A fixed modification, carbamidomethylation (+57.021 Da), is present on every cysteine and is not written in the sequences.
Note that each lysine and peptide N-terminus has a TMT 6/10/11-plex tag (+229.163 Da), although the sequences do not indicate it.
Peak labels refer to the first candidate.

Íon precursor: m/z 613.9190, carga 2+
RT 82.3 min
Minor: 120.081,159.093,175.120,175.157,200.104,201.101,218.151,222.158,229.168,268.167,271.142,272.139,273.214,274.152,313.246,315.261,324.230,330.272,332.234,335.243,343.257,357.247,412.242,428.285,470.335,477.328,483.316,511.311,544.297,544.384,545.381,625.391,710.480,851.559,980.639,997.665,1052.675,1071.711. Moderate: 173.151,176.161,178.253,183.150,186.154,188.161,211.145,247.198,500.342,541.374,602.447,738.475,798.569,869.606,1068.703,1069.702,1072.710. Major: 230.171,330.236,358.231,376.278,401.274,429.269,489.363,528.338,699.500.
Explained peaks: y1 +K 376.28 | y2 +L 489.36 | y3 +I 602.45 | y4 +P 699.50 | y5 +V 798.57 | y6 +A 869.61 | b1 +Q 358.23 | b2 +A 429.27 | b3 +V 528.34 | b4 +P 625.39 | b5 +I 738.48 | b6 +L 851.56 | b2-NH3 412.24 | b3-NH3 511.31 | a1 330.24 | a2 401.27 | a3 500.34 | a5 710.48 | int(PI-CO) 183.15 | int(PI) 211.15 | int(AVP) 268.17 | int(PIL) 324.23 | whole tag 230.17
Best match: QAVPILK - 99%
Modified residues: only the fixed ones; Formula: C52[13C]8H105N11[15N]2O13; Precursor error: +5.7 ppm; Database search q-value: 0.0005; From protein: dITP/XTP pyrophosphatase (Dhaf_4388, B8FVJ1); Position in protein: 193-199; Organism: Desulfitobacterium hafniense; Measured neutral mass: 1225.823 Da

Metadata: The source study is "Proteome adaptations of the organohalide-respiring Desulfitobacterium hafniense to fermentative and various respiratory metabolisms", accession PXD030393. This sample is of Desulfitobacterium hafniense DCB-2 origin. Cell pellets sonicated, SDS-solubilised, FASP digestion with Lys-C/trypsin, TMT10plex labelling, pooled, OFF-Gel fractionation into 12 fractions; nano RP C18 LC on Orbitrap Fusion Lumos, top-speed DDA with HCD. Sample conditions: strain: DCB-2; material: cells; extract: OFF-Gel peptide fraction; fraction: 12. Peptides were produced with trypsin as the protease. The peptide ions were fragmented by HCD; the mass spectrometer was Orbitrap Fusion Lumos.